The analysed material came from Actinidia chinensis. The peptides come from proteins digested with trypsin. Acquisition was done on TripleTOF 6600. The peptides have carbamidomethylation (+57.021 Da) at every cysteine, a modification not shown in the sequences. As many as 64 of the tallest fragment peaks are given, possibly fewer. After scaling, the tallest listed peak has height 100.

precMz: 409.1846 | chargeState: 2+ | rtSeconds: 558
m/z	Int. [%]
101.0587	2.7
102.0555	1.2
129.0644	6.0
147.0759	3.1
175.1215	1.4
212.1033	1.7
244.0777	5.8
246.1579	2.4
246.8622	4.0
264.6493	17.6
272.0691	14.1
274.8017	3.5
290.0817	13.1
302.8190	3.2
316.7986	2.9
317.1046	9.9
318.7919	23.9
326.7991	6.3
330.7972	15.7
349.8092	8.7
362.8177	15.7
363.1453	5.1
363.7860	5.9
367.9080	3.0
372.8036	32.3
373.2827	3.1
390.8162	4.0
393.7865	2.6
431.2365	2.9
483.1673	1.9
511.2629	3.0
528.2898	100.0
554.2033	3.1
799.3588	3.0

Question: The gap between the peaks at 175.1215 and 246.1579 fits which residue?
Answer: The gap amounts to 71.0364; the matching residue is alanine (A) at residue mass 71.0371.

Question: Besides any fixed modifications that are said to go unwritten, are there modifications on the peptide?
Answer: No, none.

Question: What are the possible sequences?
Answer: ECPNAAR
Certainty: high

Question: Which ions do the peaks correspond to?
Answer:
175.1215  y1
246.1579  y2
431.2365  y4
528.2898  y5
264.6493  y5^2+
290.0817  b2
511.2629  y5-NH3
272.0691  b2-H2O
483.1673  b4-H2O
554.2033  b5-H2O
102.0555  a1
212.1033  PN internal

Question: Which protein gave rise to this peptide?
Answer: Glycine-rich protein (CEY00_Acc10792, A0A2R6R6W4), residues 206 to 212.

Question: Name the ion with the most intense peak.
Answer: The m/z 528.2898 peak is y5, meaning the last 5 residues (PNAAR), charge 1+.

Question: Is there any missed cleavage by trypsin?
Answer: Count: 0.